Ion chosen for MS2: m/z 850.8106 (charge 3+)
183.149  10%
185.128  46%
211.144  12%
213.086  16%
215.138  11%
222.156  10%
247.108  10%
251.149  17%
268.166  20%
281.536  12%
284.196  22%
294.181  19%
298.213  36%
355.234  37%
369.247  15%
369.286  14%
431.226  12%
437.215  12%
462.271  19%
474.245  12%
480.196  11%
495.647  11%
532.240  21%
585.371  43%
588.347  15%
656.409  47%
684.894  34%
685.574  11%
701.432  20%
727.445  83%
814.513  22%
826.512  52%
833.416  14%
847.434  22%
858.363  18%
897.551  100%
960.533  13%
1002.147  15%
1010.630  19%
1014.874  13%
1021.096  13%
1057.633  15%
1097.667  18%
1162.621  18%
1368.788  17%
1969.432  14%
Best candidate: LALVAPTGFEYYQSIAVAAPSLLR - 0.90
Modifications: none; Elemental formula: C120H188N28O33; Monoisotopic mass: 2549.3894 Da; Precursor mass error: +8.1 ppm; Explained intensity: 54%; Bonds covered: 10 of 23; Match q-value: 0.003; Measured neutral mass: 2549.410 Da
Marked peaks: 585.371 y5+ | 656.409 y6+ | 727.445 y7+ | 826.512 y8+ | 897.551 y9+ | 1010.630 y10+ | 1097.667 y11+ | 185.128 b2+ | 298.213 b3+ | 1162.621 b11+ | 268.166 int. VAP | 284.196 int. ALV | 355.234 int. ALVA | 532.240 int. PTGFE

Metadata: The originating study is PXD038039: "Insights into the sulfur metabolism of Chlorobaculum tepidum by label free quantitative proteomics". Sample source (organism): Chlorobaculum tepidum TLS. The sample: material: whole cell lysate; time: 40 hours post incubation. Digest: trypsin. Fragment ions were generated by HCD.